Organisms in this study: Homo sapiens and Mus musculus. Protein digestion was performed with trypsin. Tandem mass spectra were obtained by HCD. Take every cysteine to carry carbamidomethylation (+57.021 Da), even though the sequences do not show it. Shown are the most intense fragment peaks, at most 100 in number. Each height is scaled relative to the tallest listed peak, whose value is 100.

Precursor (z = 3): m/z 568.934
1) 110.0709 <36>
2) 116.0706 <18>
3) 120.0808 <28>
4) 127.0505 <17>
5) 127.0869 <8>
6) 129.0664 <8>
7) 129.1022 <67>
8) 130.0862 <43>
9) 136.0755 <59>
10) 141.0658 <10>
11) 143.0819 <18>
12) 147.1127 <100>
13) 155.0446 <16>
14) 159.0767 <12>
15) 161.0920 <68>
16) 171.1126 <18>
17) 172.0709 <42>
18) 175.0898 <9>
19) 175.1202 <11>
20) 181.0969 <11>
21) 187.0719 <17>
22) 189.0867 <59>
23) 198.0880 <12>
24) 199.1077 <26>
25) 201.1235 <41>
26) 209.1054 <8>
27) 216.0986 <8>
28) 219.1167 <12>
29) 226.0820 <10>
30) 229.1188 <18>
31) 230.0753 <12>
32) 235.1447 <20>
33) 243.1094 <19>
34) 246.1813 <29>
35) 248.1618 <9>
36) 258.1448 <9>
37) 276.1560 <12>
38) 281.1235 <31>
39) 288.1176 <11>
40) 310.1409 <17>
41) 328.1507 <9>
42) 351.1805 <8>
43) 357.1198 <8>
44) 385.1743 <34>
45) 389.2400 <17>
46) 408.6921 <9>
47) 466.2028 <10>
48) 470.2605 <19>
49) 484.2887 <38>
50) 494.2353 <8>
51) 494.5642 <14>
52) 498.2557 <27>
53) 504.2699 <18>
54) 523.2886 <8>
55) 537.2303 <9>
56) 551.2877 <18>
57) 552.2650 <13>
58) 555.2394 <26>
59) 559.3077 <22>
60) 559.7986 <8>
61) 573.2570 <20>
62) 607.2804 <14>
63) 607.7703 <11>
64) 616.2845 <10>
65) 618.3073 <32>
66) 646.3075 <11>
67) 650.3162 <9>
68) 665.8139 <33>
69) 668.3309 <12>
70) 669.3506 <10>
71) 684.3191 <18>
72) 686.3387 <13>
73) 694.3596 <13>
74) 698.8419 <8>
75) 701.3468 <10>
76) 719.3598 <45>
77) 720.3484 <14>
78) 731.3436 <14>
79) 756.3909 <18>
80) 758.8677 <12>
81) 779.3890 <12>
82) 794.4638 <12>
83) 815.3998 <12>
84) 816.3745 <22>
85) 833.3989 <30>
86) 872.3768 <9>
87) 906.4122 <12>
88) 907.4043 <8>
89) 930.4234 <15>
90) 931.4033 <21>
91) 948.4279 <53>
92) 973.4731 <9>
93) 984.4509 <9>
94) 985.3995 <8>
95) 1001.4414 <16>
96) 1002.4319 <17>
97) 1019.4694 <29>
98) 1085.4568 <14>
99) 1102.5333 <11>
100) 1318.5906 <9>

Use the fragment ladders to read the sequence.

Neutral precursor mass: 1703.780 Da, from m/z 568.934 at charge 3+.

y-ion ladder, read starting at the C-terminus, from H2O plus a proton (19.018):
y1 147.1127: +128.0949 = K
y2 276.1560: +129.0433 = E
y3 389.2400: +113.0840 = L/I
y4 504.2699: +115.0299 = D
y5 618.3073: +114.0374 = N
y6 719.3598: +101.0525 = T
y7 833.3989: +114.0391 = N
y8 948.4279: +115.0290 = D
y9 1019.4694: +71.0415 = A
Delta mass, final y ion to intact peptide (MH+): 685.32 = a gap, left open

The b ladder begins at 1.007 (a proton) and is read from the N-terminus:
b2 189.0867: +188.0794 = possibly G + M, or S + T (order not shown)
b? 573.2570: +384.1703 = a gap, left open
b? 686.3387: +113.0817 = L/I

Sequence with mass gaps: [gap 188.0794][gap 384.1703]LADNTNDLEK. Any L could be I.

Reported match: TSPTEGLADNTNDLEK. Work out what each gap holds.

188.0794: TS, 188.080 by calculation
384.1703: PTEG, 384.164 by calculation
The whole peptide comes to 1703.785 Da, against 1703.780 measured.

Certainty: 0.99
Fragment annotation: 147.1127 (y1+), 276.1560 (y2+), 389.2400 (y3+), 504.2699 (y4+), 618.3073 (y5+), 719.3598 (y6+), 833.3989 (y7+), 948.4279 (y8+), 1019.4694 (y9+), 1318.5906 (y12+), 758.8677 (y14++), 189.0867 (b2+), 573.2570 (b6+), 686.3387 (b7+), 129.1022 (y1-H2O+), 130.0862 (y1-NH3+), 701.3468 (y6-H2O+), 351.1805 (y6-H2O++), 815.3998 (y7-H2O+), 816.3745 (y7-NH3+), 408.6921 (y7-NH3++), 930.4234 (y8-H2O+), 931.4033 (y8-NH3+), 466.2028 (y8-NH3++), 1001.4414 (y9-H2O+), 1002.4319 (y9-NH3+), 555.2394 (b6-H2O+), 668.3309 (b7-H2O+), 161.0920 (a2+), 258.1448 (a3+), 288.1176 (int(TEG)), 310.1409 (int(PTE-H2O)), 328.1507 (int(PTE)), 385.1743 (int(PTEG)), 498.2557 (int(PTEGL))